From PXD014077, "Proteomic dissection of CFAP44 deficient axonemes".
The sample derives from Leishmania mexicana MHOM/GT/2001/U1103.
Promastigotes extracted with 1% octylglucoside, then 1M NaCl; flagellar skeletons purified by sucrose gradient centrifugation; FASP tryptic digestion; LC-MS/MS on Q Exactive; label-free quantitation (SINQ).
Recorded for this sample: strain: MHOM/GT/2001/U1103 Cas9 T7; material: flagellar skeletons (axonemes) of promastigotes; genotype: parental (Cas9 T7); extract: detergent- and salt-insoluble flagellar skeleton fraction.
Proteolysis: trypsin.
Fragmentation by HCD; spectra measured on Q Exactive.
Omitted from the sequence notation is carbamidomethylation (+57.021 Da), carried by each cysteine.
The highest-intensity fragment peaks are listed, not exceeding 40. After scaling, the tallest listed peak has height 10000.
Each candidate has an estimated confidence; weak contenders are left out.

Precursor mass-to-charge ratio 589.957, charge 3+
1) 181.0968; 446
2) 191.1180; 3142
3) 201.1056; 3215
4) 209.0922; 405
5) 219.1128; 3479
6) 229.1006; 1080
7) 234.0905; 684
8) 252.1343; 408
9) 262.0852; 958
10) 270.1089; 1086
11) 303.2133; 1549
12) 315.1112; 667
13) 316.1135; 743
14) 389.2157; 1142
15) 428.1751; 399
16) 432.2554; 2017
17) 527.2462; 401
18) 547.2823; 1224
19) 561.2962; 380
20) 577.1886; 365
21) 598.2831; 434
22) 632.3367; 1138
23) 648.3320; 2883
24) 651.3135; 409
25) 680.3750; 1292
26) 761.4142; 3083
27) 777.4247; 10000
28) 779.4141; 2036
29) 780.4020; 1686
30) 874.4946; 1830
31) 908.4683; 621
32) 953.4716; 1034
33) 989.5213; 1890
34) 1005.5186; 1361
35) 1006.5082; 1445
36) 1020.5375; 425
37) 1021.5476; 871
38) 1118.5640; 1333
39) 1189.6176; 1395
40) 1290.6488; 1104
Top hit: FAVCTAEDILTDEKR (confidence 99%)
PTMs: only the fixed ones
Explained intensity: 51%
Measured neutral mass: 1766.849 Da
Order taken from the database: F1-A2, V3-C4, K14-R15
Interpreted peaks: 303.2133 is y2 +KR, 432.2554 is y3 +E, 547.2823 is y4 +D, 648.3320 is y5 +T, 761.4142 is y6 +L, 874.4946 is y7 +I, 989.5213 is y8 +D, 1118.5640 is y9 +E, 1189.6176 is y10 +A, 1290.6488 is y11 +T, 219.1128 is b2 +FA, 201.1056 is b2-H2O, 191.1180 is a2, 234.0905 is internal CT-CO, 262.0852 is internal CT, 316.1135 is internal AED